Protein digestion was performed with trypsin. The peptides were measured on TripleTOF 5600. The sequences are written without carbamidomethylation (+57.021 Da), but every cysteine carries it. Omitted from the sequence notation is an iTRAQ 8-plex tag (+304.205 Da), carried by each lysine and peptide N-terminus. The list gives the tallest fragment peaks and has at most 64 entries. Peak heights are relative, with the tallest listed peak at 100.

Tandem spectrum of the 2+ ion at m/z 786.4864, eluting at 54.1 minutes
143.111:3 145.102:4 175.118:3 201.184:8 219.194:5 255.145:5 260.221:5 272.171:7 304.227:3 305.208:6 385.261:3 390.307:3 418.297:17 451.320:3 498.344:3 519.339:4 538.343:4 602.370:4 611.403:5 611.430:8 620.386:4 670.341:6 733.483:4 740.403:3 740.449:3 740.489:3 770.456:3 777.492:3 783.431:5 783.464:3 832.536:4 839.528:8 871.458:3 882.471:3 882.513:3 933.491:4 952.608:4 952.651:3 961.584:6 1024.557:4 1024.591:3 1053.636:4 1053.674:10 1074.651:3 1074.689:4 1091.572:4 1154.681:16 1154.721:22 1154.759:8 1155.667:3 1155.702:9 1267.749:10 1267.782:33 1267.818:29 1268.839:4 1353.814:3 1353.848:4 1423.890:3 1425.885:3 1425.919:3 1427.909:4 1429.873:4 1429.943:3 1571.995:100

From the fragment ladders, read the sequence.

A precursor at m/z 786.4864 with charge 2+ means a neutral mass of 1570.958 Da.

y ladder (C-terminus first), start = water + proton (19.018):
y1 175.118: +156.100 = R
y2 272.171: +97.053 = P
y3 385.261: +113.090 = L/I
y4 498.344: +113.083 = L/I
y5 611.430: +113.086 = L/I
y7 839.528: +228.098 = a gap that could be D + L/I, or E + V, or M + P, or N + N
y8 952.608: +113.080 = L/I
y9 1053.674: +101.066 = T
y10 1154.721: +101.047 = T
How far from the last y ion to MH+? 417.24 = L/I with the terminal +304.21

Reading the b ions from the N-terminus, with a proton (1.007) as the start:
b1 418.297: +417.290 = L/I with the terminal +304.21
b2 519.339: +101.042 = T
b3 620.386: +101.047 = T
b4 733.483: +113.097 = L/I
b5 832.536: +99.053 = V
b6 961.584: +129.048 = E

LTTLVELLLPR, calculated mass 1570.996 Da, is the peptide that was matched. Telling L from I takes more than these masses.

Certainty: secure
Assigned peaks:
- 175.118: y(1)+
- 255.145: y(2)-NH3+
- 272.171: y(2)+
- 385.261: y(3)+
- 390.307: a(1)+
- 418.297: b(1)+
- 498.344: y(4)+
- 519.339: b(2)+
- 602.370: b(3)-H2O+
- 611.430: y(5)+
- 620.386: b(3)+
- 733.483: b(4)+
- 777.492: precursor-H2O++
- 832.536: b(5)+
- 839.528: y(7)+
- 952.608: y(8)+
- 961.584: b(6)+
- 1053.674: y(9)+
- 1074.689: b(7)+
- 1154.721: y(10)+
- 1571.995: precursor+